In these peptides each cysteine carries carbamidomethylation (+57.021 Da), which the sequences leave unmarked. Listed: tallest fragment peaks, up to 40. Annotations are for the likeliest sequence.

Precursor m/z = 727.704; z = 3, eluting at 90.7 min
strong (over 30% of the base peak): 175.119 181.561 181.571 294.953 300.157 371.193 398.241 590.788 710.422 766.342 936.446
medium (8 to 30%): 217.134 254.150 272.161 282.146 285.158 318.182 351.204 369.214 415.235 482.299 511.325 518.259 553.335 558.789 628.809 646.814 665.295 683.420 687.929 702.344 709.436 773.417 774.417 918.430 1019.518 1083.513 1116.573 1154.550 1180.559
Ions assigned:
175.119 y1 +R
518.259 y4 +VED
665.295 y5 +M[Oxidation]
766.342 y6 +T
936.446 y7 +K[Acetyl]
1083.513 y8 +F
1180.559 y9 +P
590.788 y9^2
398.241 b3 +INK[Acetyl]
511.325 b4 +L
773.417 b6 +FD
702.344 y6-CH4SO
918.430 y7-H2O
1019.518 y8-CH4SO
1116.573 y9-CH4SO
558.789 y9-CH4SO^2
415.235 int(PFK[Acetyl])
Putative peptide: INK[Acetyl]LFDLDPFK[Acetyl]TM[Oxidation]VEDR (confidence 90%)
Calculated mass: 2180.0824 Da
Share of listed intensity explained: 42%
Bond coverage: 10 of 16
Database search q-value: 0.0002
Precursor neutral mass: 2180.090 Da
Order not shown by the fragments: I1-K3, F5-D6, L7-D8, V14-D16

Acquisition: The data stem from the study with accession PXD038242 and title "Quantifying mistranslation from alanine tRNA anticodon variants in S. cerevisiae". Species: Saccharomyces cerevisiae. The sample: material: cells; medium: medium lacking leucine and uracil. Protein digestion was performed with trypsin. Run on Orbitrap Eclipse, fragmented with HCD.